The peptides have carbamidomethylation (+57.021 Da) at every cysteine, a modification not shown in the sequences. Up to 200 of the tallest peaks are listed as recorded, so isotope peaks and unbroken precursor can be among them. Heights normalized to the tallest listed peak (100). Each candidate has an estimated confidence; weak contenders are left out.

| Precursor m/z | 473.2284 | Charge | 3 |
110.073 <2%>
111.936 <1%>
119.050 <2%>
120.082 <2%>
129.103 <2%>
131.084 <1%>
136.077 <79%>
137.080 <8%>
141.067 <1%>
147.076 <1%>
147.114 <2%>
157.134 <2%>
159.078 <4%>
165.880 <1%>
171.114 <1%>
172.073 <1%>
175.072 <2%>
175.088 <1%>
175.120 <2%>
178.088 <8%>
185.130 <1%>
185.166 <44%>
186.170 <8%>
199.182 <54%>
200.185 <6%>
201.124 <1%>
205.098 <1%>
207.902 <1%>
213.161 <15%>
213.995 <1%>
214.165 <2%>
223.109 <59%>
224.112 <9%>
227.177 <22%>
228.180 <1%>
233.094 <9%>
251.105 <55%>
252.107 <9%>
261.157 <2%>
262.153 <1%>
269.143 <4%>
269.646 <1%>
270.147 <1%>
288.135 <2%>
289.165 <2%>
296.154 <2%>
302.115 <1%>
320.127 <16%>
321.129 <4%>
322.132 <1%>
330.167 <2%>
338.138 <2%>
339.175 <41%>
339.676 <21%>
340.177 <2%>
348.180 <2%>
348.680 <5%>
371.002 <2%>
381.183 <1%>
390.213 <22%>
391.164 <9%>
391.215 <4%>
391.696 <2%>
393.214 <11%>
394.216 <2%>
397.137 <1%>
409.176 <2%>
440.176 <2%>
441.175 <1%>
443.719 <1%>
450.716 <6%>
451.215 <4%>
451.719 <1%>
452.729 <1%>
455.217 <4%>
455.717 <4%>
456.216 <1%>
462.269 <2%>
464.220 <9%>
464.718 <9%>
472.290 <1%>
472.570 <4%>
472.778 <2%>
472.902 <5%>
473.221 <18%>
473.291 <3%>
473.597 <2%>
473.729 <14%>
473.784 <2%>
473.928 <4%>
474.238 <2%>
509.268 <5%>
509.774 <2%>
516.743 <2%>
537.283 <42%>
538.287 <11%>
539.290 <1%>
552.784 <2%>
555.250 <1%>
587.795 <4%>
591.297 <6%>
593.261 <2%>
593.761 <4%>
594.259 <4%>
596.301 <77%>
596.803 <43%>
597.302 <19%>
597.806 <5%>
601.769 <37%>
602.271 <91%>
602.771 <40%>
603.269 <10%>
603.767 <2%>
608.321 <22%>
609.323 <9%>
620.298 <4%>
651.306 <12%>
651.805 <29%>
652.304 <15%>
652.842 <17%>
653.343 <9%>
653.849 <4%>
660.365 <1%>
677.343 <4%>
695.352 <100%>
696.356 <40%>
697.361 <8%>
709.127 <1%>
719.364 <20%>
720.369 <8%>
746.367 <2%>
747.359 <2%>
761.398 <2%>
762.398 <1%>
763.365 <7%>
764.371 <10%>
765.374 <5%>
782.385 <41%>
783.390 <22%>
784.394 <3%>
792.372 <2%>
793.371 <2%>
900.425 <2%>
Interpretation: [Carbamyl]-SWRYSSAFTNR
Confidence: 99%
Also possible: none close
Formula: C62H88N20O19; Theoretical neutral mass: 1416.6535 Da; Matched intensity: 38%; Protein match: Dolichyl-diphosphooligosaccharide--protein glycosyltransferase subunit MAGT1 (MAGT1, Q9H0U3); Position in protein: 103-113; Observed mass: 1416.663 Da
Peak identities: [(695.35, "y6"), (136.08, "imm. Y"), (537.28, "y4"), (782.39, "y7"), (339.18, "y6-H2O++"), (696.36, "y6 13C"), (608.32, "y5"), (390.21, "y3"), (783.39, "y7 13C"), (339.68, "y6-H2O++ 13C"), (320.13, "internal YSS-H2O"), (538.29, "y4 13C"), (764.37, "y7-H2O"), (464.72, "y8-NH3++"), (609.32, "y5 13C"), (464.22, "y8-H2O++"), (137.08, "imm. Y 13C"), (697.36, "y6 13C2"), (591.30, "y5-NH3"), (765.37, "y7-H2O 13C"), (677.34, "y6-H2O"), (455.22, "b3-H2O"), (321.13, "internal YSS-H2O 13C"), (391.22, "y3 13C"), (269.14, "y4++"), (784.39, "y7 13C2"), (409.18, "internal YSSA"), (175.12, "y1"), (289.17, "y2"), (338.14, "internal YSS"), (348.18, "y6++"), (391.70, "y7++"), (120.08, "imm. F"), (340.18, "y6-H2O++ 13C2"), (296.15, "y5-NH3++"), (539.29, "y4 13C2"), (322.13, "internal YSS-H2O 13C2"), (269.65, "y4++ 13C")]

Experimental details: Species sampled: Homo sapiens. The fragments were produced by HCD.